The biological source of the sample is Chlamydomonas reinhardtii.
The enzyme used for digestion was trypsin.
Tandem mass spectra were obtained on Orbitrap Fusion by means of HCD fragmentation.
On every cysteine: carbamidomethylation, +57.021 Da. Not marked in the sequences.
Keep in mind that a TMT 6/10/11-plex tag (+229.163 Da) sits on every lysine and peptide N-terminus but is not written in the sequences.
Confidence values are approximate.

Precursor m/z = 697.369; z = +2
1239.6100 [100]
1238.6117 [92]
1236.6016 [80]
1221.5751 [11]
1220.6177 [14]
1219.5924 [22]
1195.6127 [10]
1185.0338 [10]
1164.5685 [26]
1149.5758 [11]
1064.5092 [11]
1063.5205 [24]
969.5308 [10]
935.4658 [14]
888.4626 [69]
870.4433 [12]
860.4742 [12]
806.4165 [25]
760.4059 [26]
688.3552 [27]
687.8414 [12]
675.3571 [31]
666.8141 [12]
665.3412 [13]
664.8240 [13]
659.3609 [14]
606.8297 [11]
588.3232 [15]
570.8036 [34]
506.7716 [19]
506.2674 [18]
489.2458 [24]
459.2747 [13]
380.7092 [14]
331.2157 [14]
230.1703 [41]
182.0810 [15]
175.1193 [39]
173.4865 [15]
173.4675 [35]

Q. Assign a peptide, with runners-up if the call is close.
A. TQEATQPYAR (confidence 0.99)

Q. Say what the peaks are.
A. 175.12 y1; 230.17 tag ion; 331.22 b1; 459.27 b2; 489.25 y4-NH3; 506.27 y4; 588.32 b3; 659.36 b4; 688.36 precursor-H2O++; 760.41 b5; 806.42 y7; 860.47 a6; 870.44 b6-H2O; 888.46 b6; 935.47 y8; 1063.52 y9; 1219.59 b9

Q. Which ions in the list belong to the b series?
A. b1, b2, b3, b4, b5, b6 and b9.

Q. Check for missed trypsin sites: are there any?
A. There are none.